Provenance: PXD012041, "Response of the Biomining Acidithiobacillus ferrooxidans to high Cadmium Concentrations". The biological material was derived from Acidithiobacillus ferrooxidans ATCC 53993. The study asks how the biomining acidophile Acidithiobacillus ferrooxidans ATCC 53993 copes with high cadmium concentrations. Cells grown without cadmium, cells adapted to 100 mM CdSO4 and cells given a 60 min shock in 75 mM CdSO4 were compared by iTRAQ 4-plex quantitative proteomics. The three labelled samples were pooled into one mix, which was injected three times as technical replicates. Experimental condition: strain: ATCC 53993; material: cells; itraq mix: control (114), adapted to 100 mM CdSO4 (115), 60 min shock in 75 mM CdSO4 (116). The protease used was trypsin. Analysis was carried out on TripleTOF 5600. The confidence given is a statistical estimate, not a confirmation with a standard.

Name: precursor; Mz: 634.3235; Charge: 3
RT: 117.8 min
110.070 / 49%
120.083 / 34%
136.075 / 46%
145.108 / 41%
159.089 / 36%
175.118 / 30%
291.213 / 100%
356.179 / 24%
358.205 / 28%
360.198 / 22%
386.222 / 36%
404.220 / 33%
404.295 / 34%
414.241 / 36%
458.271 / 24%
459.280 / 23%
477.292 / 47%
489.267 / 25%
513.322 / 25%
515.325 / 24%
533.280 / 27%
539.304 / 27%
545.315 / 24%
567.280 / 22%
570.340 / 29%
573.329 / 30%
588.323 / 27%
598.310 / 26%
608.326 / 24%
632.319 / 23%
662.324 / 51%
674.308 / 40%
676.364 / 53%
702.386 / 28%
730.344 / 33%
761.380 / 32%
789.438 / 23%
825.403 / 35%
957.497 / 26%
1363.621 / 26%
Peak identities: y(1) at 175.118 | y(4) at 414.241 | y(5) at 513.322 | y(6) at 676.364 | y(7) at 789.438 | y(9)^2+ at 489.267 | b(3) at 533.280 | b(4) at 662.324 | b(5) at 825.403 | imm(Y) at 136.075 | whole tag at 145.108
Likeliest peptide: (itraq4)-M(ox)LQEYVSTLYVPAAR [0.99]
PTMs: an iTRAQ 4-plex tag on the N-terminus and oxidation on M1
Matched intensity: 30%
Bonds covered: 9 of 14
Organism: Acidithiobacillus ferrooxidans
Neutral mass: 1899.949 Da
Residues whose order the peaks leave open: M1-Q3, S7-T8, P12-A14